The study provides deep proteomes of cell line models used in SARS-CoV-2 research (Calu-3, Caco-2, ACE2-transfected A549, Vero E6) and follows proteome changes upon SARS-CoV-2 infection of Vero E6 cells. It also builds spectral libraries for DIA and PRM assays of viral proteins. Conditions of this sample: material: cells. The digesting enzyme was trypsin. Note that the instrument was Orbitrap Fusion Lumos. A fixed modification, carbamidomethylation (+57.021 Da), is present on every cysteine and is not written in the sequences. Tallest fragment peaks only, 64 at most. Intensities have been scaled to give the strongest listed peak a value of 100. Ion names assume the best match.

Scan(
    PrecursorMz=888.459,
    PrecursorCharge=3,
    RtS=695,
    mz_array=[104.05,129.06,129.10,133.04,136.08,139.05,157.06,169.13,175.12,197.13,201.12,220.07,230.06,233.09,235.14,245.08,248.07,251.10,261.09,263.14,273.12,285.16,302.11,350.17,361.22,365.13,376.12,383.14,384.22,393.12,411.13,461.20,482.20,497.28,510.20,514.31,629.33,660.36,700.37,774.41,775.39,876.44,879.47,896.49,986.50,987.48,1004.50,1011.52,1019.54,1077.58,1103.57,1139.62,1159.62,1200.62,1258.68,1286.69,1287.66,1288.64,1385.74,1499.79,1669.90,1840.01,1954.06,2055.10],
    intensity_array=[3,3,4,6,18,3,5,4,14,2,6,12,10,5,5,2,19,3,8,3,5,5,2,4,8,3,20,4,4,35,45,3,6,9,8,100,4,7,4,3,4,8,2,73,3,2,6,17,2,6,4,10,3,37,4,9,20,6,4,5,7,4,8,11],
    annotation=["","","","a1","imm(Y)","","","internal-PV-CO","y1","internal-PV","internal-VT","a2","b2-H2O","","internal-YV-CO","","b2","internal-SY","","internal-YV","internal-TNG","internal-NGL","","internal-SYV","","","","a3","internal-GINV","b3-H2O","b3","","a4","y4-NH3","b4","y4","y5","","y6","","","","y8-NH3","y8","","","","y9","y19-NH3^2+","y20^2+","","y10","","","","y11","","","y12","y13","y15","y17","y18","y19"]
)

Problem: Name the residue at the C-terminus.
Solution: Arginine, symbol R.

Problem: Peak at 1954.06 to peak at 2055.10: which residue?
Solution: A residue mass of 101.05, that of threonine (T), matches the observed gap of 101.04.

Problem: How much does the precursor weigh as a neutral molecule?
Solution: 2662.355 Da, where the mass equals 3 times (m/z − 1.00728).

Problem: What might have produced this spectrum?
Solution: CSYVVTNGLGINVFKDPVADPNKR - 99%

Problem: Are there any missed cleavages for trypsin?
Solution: No cut occurred after K15 and K23, so the count is 2.

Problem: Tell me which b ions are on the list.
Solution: b2, b3 and b4.

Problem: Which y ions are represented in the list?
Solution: y1, y4, y5, y6, y8, y9, y10, y11, y12, y13, y15, y17, y18, y19 and y20.

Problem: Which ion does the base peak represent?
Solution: Identity of m/z 514.31: y4 - the last 4 residues (PNKR), charge 1+.